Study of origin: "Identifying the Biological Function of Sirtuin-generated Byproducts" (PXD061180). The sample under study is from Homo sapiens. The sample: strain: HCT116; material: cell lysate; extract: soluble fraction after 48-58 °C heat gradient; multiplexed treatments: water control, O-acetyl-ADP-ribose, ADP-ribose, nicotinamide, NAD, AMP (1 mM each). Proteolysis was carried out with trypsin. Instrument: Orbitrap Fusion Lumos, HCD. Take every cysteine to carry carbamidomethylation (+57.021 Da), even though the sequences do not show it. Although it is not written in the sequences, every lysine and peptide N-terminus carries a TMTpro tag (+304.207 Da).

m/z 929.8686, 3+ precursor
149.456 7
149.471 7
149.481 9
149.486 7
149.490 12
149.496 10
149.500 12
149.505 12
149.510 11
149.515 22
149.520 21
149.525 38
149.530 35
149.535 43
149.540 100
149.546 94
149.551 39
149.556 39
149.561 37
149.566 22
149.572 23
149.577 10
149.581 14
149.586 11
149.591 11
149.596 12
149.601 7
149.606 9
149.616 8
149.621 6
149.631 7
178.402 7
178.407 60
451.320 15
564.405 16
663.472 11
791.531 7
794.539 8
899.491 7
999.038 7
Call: GKPGFQGQSSSQAQQVIK
Estimated probability: 90%
Not ruled out: n/a
Explained intensity: 8%
Protein's organism: Homo sapiens
Neutral mass: 2786.584 Da
Stretches of unproven order: G1-K2, P3-Q12, A13-Q14
Peaks accounted for:
| m/z | ion |
|---|---|
| 451.320 | y1 |
| 564.405 | y2 |
| 663.472 | y3 |
| 791.531 | y4 |
| 794.539 | b2 |
| 899.491 | b12++ |
| 999.038 | b14++ |